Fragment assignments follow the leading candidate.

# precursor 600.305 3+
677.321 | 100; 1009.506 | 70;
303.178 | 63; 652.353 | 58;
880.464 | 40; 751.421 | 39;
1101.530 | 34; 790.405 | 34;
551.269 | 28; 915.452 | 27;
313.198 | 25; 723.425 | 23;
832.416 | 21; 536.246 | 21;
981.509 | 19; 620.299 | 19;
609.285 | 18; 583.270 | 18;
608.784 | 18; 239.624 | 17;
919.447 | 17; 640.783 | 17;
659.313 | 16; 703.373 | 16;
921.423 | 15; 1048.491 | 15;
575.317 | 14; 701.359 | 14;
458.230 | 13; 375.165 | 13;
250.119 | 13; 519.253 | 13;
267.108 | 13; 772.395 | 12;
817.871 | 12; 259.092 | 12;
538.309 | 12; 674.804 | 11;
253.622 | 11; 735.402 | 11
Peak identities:
y2 303.178
y4 519.253
y5 620.299
y6 677.321
y7 790.405
y8 919.447
y9 1048.491
b3 313.198
b5 538.309
b7 652.353
b8 751.421
b9 880.464
b10 1009.506
y6-H2O 659.313
y7-H2O 772.395
a8 723.425
a10 981.509
EE internal 259.092
Peptide call: RGVPQGGVEEIGTTDQR
Chance of being right: 0.99
Chemical formula: C73H123N25O28
Theoretical neutral mass: 1797.8969 Da
Share of listed intensity explained: 61%
Bond coverage: 10 of 16
Protein match: DNA gyrase subunit B (gyrB, Q8KAA3)
Protein positions: 157-173
Measured neutral mass: 1797.893 Da
Residues the ladder does not order: R1-V3, P4-Q5, T14-D15, Q16-R17

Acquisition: The sample was obtained from Chlorobaculum tepidum TLS. Sample conditions: material: whole cell lysate; time: 20 hours post incubation. The proteins had been digested by trypsin. Note that fragmentation was by HCD.